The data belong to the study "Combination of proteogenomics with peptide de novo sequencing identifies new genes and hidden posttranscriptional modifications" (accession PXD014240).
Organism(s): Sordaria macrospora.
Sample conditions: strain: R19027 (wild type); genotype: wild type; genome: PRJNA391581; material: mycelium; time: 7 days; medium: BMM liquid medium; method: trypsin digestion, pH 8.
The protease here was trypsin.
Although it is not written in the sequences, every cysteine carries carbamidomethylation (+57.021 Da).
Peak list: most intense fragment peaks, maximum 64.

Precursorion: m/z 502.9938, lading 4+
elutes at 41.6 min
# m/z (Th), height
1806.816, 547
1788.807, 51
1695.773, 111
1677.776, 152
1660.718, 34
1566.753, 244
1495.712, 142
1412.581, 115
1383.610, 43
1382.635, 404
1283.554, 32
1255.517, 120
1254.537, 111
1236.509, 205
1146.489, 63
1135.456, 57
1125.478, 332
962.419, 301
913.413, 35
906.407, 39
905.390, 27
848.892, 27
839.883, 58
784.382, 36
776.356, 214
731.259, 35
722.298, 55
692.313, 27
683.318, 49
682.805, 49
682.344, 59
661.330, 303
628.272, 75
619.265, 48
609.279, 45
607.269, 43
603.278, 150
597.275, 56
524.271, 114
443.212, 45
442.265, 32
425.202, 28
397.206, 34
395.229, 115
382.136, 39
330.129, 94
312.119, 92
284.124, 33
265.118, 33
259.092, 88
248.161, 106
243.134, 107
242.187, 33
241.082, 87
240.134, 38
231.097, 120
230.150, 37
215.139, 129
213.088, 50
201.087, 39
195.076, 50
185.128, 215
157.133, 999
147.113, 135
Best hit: ALEEAIKEYGEDHEFTK (prob. 99%)
Formula: C89H133N21O32
Theoretical neutral mass: 2007.9426 Da
Mass error: +1.8 ppm
Share of listed intensity explained: 80%
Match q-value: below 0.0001
Protein's organism: Sordaria macrospora
Neutral mass: 2007.946 Da
Annotated peaks: {"147.113": "y1", "248.161": "y2", "395.229": "y3", "524.271": "y4", "661.330": "y5", "776.356": "y6", "905.390": "y7", "962.419": "y8", "1125.478": "y9", "1254.537": "y10", "1382.635": "y11", "1495.712": "y12", "1566.753": "y13", "1695.773": "y14", "185.128": "b2", "443.212": "b4", "230.150": "y2-H2O", "1236.509": "y10-H2O", "619.265": "y10-NH3^2", "682.805": "y11-H2O^2", "1677.776": "y14-H2O", "839.883": "y14-NH3^2", "1806.816": "y15-H2O", "425.202": "b4-H2O", "157.133": "a2", "201.087": "internal-EA", "215.139": "internal-LE-CO", "231.097": "internal-EE-CO", "241.082": "internal-EE-H2O", "242.187": "internal-IK", "243.134": "internal-LE", "259.092": "internal-EE", "312.119": "internal-EEA-H2O", "330.129": "internal-EEA", "382.136": "internal-EDH", "442.265": "internal-EAIK"}